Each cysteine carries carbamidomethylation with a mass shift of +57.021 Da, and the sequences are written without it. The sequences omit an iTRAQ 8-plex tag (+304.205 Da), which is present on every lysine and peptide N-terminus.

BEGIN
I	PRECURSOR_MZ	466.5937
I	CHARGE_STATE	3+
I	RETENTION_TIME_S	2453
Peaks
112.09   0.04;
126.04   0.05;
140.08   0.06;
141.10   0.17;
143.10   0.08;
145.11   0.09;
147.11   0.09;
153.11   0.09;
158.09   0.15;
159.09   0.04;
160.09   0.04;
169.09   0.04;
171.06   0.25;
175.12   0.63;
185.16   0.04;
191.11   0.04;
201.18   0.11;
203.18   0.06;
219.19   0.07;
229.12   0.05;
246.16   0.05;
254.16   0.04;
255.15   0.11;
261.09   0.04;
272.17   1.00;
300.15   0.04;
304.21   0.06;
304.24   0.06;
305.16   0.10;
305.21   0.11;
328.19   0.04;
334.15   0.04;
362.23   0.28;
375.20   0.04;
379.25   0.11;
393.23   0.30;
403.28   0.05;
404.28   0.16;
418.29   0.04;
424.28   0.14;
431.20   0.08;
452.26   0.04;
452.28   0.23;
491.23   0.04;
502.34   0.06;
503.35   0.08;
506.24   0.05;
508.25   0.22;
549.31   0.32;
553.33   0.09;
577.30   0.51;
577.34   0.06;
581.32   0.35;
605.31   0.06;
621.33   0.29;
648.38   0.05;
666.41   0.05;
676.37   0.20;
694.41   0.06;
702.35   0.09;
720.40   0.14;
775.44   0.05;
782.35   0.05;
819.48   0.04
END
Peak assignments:
175.12 → y1
404.28 → b1
158.09 → y1-NH3
305.21 → cleaved tag
503.35 → b2
246.16 → y2
506.24 → y4
782.35 → y6
375.20 → y3
112.09 → immonium R-NH3
Proposed peptide: VVLFEMEAR
Chance of being right: 90%
Not ruled out: none
Elemental formula: C56[13C]7H104N15[15N]O17S; Calculated monoisotopic mass: 1396.7691 Da; Cleavages seen: 7 of 8; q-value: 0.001; From protein: Copine-3 (Cpne3, Q8BT60); Protein positions: 140-148; Neutral mass: 1396.759 Da

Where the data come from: The sample under study is from Mus musculus. Conditions of this sample: material: cultured fibroblast cells; time: 24 h treatment; medium: DMEM with 10% fetal bovine serum; mixed in run: normal NIH-3T3 and Ras-transformed NIH-3T3 cells treated with vehicle (DMSO), geldanamycin, PU-H71 or pochoxime A. Proteolysis: trypsin. Spectra were acquired on TripleTOF 5600.